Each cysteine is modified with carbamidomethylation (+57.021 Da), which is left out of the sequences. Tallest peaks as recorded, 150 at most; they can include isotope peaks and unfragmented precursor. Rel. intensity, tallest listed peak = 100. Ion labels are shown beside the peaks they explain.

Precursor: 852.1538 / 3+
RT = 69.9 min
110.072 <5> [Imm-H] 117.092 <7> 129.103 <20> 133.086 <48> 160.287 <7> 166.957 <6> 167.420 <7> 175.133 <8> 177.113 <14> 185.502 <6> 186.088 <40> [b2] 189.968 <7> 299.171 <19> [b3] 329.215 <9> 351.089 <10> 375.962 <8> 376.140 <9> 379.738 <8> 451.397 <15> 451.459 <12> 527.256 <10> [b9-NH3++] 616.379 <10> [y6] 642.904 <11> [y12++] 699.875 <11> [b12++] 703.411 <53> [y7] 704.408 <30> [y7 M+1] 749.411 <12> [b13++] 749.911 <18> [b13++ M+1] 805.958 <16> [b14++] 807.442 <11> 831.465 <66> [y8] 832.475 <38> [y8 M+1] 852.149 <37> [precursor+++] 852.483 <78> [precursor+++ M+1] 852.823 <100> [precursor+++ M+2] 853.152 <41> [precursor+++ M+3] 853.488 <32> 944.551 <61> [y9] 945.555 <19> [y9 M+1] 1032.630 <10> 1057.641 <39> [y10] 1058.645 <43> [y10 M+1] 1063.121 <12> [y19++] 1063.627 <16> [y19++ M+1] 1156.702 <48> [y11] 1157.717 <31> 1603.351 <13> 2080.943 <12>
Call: ANLMHMMKLSIKVLLQSALSLGR
Probability correct: 90%
Close rivals: none in contention
Modified residues: none; Elemental formula: C112H200N32O29S3; Calculated monoisotopic mass: 2553.4321 Da; Intensity explained: 73%; Cleavages seen: 10 of 22; Measured neutral mass: 2553.440 Da; Stretches of unproven order: A1-N2, H5-I11, A18-R23

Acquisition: The origin of the sample is Homo sapiens. enzyme=trypsin. Fragmented by HCD.